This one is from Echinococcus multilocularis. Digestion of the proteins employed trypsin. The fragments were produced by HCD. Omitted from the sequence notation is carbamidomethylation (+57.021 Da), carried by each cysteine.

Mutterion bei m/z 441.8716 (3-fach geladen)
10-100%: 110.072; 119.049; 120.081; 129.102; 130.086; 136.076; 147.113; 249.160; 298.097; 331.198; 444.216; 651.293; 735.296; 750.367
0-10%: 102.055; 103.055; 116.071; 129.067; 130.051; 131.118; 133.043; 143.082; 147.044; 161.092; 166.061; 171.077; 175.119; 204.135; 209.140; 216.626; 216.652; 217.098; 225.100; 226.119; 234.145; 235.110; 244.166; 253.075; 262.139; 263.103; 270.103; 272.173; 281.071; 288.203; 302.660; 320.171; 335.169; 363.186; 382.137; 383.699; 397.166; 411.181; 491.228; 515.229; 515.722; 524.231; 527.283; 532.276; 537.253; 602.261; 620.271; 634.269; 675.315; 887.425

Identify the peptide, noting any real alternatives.
YLCHVNSSTDK
Certainty: confident, 99%

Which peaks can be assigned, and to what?
- 110.072: H immonium
- 129.102: y1-H2O
- 130.086: y1-NH3
- 133.043: C(cam) immonium
- 136.076: Y immonium
- 147.113: y1
- 217.098: y4-NH3++
- 249.160: a2
- 262.139: y2
- 270.103: CH-CO internal
- 298.097: CH internal
- 363.186: y3
- 397.166: CHV internal
- 411.181: LCH internal
- 444.216: y8++
- 515.229: y9-H2O++
- 515.722: y9-NH3++
- 524.231: y9++
- 537.253: y5
- 634.269: y6-NH3
- 651.293: y6
- 750.367: y7
- 887.425: y8

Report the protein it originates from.
HECT-type E3 ubiquitin transferase (EmuJ_000163200, A0A087VZN3), residues 466 to 476.

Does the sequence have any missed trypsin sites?
None.

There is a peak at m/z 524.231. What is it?
m/z 524.231: y9++, the last 9 residues (CHVNSSTDK), charge 2+.

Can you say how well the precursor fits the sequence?
Expected m/z 441.8714; deviation +0.4 ppm.